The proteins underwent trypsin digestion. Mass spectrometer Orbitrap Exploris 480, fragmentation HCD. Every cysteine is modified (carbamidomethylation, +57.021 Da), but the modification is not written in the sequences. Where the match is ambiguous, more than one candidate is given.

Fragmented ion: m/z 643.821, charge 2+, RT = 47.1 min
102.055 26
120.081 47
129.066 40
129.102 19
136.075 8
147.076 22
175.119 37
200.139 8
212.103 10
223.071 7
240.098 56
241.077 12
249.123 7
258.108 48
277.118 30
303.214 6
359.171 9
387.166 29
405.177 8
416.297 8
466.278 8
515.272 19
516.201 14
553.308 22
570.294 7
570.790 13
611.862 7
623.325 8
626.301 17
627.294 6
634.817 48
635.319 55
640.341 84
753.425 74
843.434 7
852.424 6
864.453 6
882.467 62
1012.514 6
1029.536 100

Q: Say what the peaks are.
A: {"a1+": 102.06, "Imm-F": 120.08, "Imm-Y": 136.08, "y1+": 175.12, "b2-H2O+": 240.10, "int. FE-CO": 249.12, "b2+": 258.11, "int. FE": 277.12, "y2+": 303.21, "b3-H2O+": 387.17, "b3+": 405.18, "y3+": 466.28, "y8++": 515.27, "y4+": 553.31, "y9-H2O++": 570.29, "y9-NH3++": 570.79, "prec-H2O++": 634.82, "prec-H2O++ M+1": 635.32, "y5+": 640.34, "y6+": 753.43, "y7-H2O+": 864.45, "y7+": 882.47, "y8-NH3+": 1012.51, "y8+": 1029.54}

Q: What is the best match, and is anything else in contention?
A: EQFELSSYKR, confident

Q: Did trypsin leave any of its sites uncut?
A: 1 skipped, after K9.

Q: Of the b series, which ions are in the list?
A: b2 and b3.

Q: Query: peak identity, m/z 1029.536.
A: m/z 1029.536 is due to y8+, that is, the last 8 residues (FELSSYKR), charge 1+.